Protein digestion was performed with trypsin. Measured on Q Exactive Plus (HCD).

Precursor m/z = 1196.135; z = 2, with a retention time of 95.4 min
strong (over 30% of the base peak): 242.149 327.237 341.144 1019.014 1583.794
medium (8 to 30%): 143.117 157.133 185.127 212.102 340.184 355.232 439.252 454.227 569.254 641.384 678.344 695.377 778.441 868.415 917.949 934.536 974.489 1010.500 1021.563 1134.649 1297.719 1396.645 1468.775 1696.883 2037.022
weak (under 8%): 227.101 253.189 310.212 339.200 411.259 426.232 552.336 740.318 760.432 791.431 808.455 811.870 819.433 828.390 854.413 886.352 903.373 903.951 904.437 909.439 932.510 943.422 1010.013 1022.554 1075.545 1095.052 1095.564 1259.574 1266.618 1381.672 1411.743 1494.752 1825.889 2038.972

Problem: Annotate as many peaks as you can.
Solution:
mz,ion
641.384,y6+
778.441,y7+ +H
934.536,y9+ +GV
1021.563,y10+ +S
1134.649,y11+ +L
1297.719,y12+ +Y
1411.743,y13+ +N
1468.775,y14+ +G
1583.794,y15+ +D
1696.883,y16+ +I
2037.022,y19+ +PNE
1019.014,y19++
1075.545,y20++ +L
185.127,b2+ +AL
242.149,b3+ +G
355.232,b4+ +L
695.377,b7+ +PNE
808.455,b8+ +I
1095.052,b21++
760.432,y7-H2O+
1010.013,y19-H2O++
1010.500,y19-NH3++
1095.564,y21-NH3++
678.344,b7-NH3+
791.431,b8-NH3+
157.133,a2+
327.237,a4+
212.102,int(PN)
227.101,int(PE)
340.184,int(PEL)
341.144,int(PNE)
439.252,int(PELV)
454.227,int(LPNE)
552.336,int(PELVL)
569.254,int(PNEID)

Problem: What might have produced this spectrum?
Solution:
- ALGLPNEIDGNYLSGVHPELVLA (high)

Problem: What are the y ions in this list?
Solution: y6, y7, y9, y10, y11, y12, y13, y14, y15, y16, y19 and y20.

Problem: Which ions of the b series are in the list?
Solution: b2, b3, b4, b7, b8 and b21.

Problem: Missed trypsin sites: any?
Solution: Missed cleavages: none.

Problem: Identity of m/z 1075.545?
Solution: At m/z 1075.545: y20++, corresponding to the last 20 residues (LPNEIDGNYLSGVHPELVLA), charge 2+.